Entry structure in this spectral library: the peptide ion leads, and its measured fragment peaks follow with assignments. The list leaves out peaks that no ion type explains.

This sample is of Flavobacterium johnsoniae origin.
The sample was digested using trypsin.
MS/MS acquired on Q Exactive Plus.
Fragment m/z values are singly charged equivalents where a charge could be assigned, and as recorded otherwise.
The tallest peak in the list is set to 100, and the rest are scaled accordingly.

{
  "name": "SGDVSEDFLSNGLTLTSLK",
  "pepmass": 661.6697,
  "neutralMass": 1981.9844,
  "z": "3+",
  "mz": [145.060,147.112,187.107,201.121,202.084,217.083,260.087,261.161,263.103,331.161,332.110,341.142,347.229,359.158,428.175,448.276,561.361,644.398,690.252,832.517,837.327,946.553,1016.573,1033.585,1128.654],
  "I": [16,15,22,9,7,19,100,8,9,25,17,8,24,25,9,46,37,9,10,56,17,20,44,74,9],
  "ion": ["b2","y1","internal VS","internal LS","internal SN","internal SE","b3","internal FL","internal DF","a4","internal SED","b4-18","y3","b4","b5-18","y4","y5","y6-18","b7","y8","b8","y9","y10-17","y10","y11-18"]
}
Confidence in the match: very high, 99%